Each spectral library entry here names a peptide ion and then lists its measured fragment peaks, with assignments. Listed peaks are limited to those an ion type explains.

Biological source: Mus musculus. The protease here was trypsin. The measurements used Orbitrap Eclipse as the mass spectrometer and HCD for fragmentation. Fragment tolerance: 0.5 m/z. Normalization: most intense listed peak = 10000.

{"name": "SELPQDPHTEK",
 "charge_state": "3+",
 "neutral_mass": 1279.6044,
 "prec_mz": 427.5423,
 "Mz": [189.16, 199.17, 217.12, 258.10, 276.21, 306.23, 336.08, 377.16, 476.23, 514.34, 611.33, 612.21, 726.20, 951.41],
 "RelativeIntensity": [7825, 2107, 5010, 3909, 5080, 2234, 5329, 2820, 10000, 2406, 3807, 1041, 2151, 1136],
 "ion": ["a2 or y3++", "b2-H2O", "b2", "y2-H2O or y4++", "y2", "y5++", "b6++", "y3", "y8++", "y4", "y5", "y5 M+1", "y6", "y8"]}
How sure: near certain

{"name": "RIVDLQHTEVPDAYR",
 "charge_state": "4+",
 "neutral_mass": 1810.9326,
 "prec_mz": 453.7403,
 "Mz": [185.12, 409.20, 432.00, 524.24, 525.19, 538.00, 546.91, 621.30, 622.37, 702.53, 722.42, 725.36],
 "RelativeIntensity": [3986, 4803, 2726, 5476, 1167, 5500, 6850, 2594, 922, 5657, 10000, 1701],
 "ion": ["b3++", "y3", "b7++", "y4", "y4 M+1", "b9-H2O++", "b9++ or b14+++", "y5", "y5 M+1", "b12++", "y12++", "b6"]}
How sure: near certain